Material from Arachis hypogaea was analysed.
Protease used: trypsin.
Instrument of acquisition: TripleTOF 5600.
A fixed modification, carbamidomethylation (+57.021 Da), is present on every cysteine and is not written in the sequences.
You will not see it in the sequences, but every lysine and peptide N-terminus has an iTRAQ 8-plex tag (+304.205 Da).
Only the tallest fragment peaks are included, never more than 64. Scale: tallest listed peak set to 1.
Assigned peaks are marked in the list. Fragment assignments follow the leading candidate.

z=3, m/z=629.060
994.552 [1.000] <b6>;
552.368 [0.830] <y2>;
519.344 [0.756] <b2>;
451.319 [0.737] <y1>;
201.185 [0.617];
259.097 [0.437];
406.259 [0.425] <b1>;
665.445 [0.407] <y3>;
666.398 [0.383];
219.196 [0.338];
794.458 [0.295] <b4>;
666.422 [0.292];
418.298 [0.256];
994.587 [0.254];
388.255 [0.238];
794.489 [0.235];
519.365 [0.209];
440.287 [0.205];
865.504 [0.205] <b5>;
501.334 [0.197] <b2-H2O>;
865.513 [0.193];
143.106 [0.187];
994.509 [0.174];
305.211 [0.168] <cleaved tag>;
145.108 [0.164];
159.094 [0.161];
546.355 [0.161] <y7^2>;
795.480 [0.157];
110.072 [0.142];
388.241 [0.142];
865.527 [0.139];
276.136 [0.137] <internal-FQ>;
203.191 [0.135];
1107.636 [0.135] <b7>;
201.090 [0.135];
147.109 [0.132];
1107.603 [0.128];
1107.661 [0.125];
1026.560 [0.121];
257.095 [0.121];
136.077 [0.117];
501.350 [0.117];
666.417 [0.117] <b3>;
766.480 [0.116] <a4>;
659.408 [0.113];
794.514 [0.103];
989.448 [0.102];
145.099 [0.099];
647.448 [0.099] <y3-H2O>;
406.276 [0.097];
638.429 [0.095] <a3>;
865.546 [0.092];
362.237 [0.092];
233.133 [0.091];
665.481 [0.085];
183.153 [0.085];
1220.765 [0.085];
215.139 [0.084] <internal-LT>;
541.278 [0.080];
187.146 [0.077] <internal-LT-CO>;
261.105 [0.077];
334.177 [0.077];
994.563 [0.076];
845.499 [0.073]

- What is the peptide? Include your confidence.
  TIFQAELLLTK
How sure: 99%

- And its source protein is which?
  mannosyl-glycoprotein endo-beta-N-acetylglucosaminidase (Ahy_B07g088062, A0A444YDK8), residues 902 to 912; it is shared, with other genes numbering 1.